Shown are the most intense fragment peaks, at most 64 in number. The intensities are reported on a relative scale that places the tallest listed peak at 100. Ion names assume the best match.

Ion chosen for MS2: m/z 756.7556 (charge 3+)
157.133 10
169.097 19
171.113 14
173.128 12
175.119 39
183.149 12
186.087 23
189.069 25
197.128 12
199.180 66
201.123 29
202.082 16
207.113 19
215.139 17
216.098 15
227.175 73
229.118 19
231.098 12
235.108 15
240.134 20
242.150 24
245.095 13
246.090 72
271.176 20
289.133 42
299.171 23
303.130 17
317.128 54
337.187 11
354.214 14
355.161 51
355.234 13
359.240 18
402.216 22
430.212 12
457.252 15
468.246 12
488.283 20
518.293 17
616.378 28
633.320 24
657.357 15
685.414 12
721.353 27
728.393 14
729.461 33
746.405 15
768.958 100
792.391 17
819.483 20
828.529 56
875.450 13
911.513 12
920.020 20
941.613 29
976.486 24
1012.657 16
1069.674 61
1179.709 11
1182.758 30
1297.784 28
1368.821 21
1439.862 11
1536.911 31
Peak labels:
175.119,y1 +R
359.240,y3 +AL
488.283,y4 +E
616.378,y5 +K
729.461,y6 +I
828.529,y7 +V
941.613,y8 +I
1012.657,y9 +A
1069.674,y10 +G
1182.758,y11 +L
1297.784,y12 +D
1368.821,y13 +A
1439.862,y14 +A
1536.911,y15 +P
768.958,y15++
819.483,y16++ +T
920.020,y18++ +SN
189.069,b2 +MG
246.090,b3 +G
317.128,b4 +A
430.212,b5 +L
271.176,y2-NH3
911.513,y18-NH3++
289.133,a4
402.216,a5
169.097,int(PA)
171.113,int(LG)
173.128,int(LS-CO)
186.087,int(GGA)
201.123,int(LS)
202.082,int(SN)
216.098,int(NT)
229.118,int(DL)
240.134,int(PAA)
242.150,int(GAL)
299.171,int(GGAL)
303.130,int(SNT)
355.161,int(PAAD)
355.234,int(LGAI)
468.246,int(PAADL)
Candidates:
1) MGGALSNTPAADLGAIVIKEALR (confidence 99%)
Molecular formula: C98H170N28O31S; Mass error: +6.3 ppm; Matched intensity: 70%; Cleavages seen: 19 of 22; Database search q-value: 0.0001; Observed mass: 2267.245 Da

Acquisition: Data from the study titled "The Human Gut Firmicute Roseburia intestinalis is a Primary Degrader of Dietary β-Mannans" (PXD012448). The sample comes from Roseburia intestinalis L1-82. The sample: strain: L1-82; genome: PRJNA30005; medium: YCFA with 0.5% glucose; time: mid-exponential phase. Proteins were proteolysed with trypsin. Instrument = Q Exactive; fragmentation = HCD.